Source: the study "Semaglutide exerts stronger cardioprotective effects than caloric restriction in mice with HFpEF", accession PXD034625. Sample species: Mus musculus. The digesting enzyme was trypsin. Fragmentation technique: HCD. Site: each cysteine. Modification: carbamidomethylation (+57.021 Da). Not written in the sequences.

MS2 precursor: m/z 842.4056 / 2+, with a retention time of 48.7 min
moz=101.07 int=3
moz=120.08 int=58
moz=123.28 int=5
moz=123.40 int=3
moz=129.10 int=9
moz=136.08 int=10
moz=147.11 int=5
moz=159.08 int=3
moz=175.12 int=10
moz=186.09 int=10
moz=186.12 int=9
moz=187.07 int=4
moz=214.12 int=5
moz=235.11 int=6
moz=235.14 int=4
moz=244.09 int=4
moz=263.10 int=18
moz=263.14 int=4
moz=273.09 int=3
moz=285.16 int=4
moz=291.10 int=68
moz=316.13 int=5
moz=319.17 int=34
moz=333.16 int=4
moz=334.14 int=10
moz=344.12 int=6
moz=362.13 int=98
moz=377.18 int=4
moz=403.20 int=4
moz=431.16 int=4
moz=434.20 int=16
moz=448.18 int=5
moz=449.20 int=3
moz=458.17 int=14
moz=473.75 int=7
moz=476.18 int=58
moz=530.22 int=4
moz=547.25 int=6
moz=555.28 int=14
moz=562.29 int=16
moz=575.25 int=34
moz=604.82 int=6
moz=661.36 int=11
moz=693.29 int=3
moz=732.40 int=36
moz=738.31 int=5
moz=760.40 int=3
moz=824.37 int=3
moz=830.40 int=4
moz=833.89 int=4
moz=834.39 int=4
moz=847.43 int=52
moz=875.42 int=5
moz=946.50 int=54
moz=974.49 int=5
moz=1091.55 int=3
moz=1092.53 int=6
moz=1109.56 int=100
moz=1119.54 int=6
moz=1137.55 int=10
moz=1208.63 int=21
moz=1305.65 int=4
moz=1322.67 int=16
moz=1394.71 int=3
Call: [Formyl]-DFANVYVDAVKDSGR (85%)
Calculated mass: 1682.7900 Da; Precursor error: +3.9 ppm; Intensity explained: 91%; Backbone bonds with an ion: 12 of 14; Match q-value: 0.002; Protein: Apolipoprotein A-I (Apoa1, Q00623); Residues: 36-50; Organism: Mus musculus; Neutral mass: 1682.797 Da; Stretches of unproven order: D1-F2, S13-G14
Fragment annotation: y1 175.12; y3 319.17; y4 434.20; y5 562.29; y6 661.36; y7 732.40; y8 847.43; y9 946.50; y9²⁺ 473.75; y10 1109.56; y10²⁺ 555.28; y11 1208.63; y11²⁺ 604.82; y12 1322.67; b2 291.10; b3 362.13; b4 476.18; b5 575.25; b6 738.31; y8-NH3 830.40; y10-H2O 1091.55; y10-NH3 1092.53; y12-NH3 1305.65; b2-H2O 273.09; b3-H2O 344.12; b4-H2O 458.17; a2 263.10; a3 334.14; a4 448.18; a5 547.25; p-NH3²⁺ 833.89; internal DA-CO 159.08; internal AN 186.09; internal NV-CO 186.12; internal DA 187.07; internal NV 214.12; internal VY-CO 235.14; internal VY 263.14; internal ANV 285.16; internal FAN 333.16; internal NVY 377.18; internal YVDA 449.20; imm(F) 120.08; imm(Y) 136.08; p-NH3²⁺ M+1 834.39